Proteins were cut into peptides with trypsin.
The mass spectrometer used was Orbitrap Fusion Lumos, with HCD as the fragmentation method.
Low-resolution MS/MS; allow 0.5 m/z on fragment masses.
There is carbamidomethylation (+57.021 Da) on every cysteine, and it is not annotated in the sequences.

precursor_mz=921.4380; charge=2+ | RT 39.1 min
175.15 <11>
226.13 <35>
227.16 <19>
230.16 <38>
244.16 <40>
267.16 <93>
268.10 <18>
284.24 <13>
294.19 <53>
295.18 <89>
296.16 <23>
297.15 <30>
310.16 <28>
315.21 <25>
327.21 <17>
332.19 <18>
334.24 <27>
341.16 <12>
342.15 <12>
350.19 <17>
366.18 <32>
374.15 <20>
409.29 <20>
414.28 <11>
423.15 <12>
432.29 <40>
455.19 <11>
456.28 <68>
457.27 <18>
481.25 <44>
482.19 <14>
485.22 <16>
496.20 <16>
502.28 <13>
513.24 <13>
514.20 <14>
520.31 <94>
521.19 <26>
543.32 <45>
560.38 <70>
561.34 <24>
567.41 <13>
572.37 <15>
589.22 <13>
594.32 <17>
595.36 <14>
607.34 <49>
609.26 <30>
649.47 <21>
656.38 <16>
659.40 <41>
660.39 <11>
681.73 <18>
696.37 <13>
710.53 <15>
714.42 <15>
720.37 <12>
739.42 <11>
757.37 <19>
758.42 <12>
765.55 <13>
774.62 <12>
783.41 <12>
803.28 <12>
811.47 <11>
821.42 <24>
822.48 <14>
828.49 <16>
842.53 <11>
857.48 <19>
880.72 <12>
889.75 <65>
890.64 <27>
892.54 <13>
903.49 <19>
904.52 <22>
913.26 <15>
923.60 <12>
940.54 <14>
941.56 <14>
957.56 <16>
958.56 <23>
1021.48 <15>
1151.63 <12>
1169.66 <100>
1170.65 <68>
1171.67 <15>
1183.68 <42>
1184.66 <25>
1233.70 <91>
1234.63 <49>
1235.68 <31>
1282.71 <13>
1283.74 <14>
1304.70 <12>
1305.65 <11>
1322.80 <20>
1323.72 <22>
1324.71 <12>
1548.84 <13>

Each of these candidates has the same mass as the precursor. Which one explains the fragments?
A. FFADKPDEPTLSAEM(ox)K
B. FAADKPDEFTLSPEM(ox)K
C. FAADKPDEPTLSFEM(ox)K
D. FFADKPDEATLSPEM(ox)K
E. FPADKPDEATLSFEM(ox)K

D fits best. How many b and y ions does each candidate match? 14 for A, 14 for B, 6 for C, 20 for D and 7 for E.

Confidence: very high
Marked peaks: 267.16: a2 | 294.19: y2 | 295.18: b2 | 366.18: b3 | 423.15: y3 | 481.25: b4 | 482.19: b4 isotope | 520.31: y4 | 521.19: y4 isotope | 607.34: y5 | 609.26: b5 | 720.37: y6 | 774.62: y14++ | 821.42: y7 or b7 | 892.54: y8 | 1021.48: y9 or b9 | 1233.70: y11 | 1234.63: y11 isotope | 1304.70: b12-H2O | 1322.80: b12 | 1548.84: b14